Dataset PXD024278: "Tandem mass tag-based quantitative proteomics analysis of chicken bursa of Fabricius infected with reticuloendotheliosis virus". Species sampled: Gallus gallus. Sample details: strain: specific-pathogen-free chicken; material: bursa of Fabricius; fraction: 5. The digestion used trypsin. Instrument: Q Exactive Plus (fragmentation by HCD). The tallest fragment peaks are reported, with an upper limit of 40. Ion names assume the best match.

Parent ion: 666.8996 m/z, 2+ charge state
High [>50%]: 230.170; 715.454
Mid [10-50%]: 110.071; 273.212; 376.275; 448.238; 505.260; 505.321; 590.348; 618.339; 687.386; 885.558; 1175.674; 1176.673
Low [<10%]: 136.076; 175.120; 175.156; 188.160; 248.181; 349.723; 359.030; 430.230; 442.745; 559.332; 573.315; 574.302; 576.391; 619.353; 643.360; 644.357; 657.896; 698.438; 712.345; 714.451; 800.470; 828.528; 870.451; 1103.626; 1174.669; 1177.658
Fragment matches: {"376.275": "y1", "505.321": "y2", "715.454": "y4", "885.558": "y6", "448.238": "b1", "505.260": "b2", "618.339": "b3", "590.348": "a3", "657.896": "prec-18^2", "230.170": "cleaved tag"}
Peptide candidates:
* [+229.1629]-W[+31.9898]GIPIEK[+229.1629] (90%)
Modifications: a TMT 6/10/11-plex tag on the N-terminus, dioxidation on W1 and a TMT 6/10/11-plex tag on K7; Elemental formula: C57[13C]8H103N11[15N]2O16; Calculated mass: 1331.7855 Da; Precursor mass error: -0.6 ppm; Neutral mass: 1331.785 Da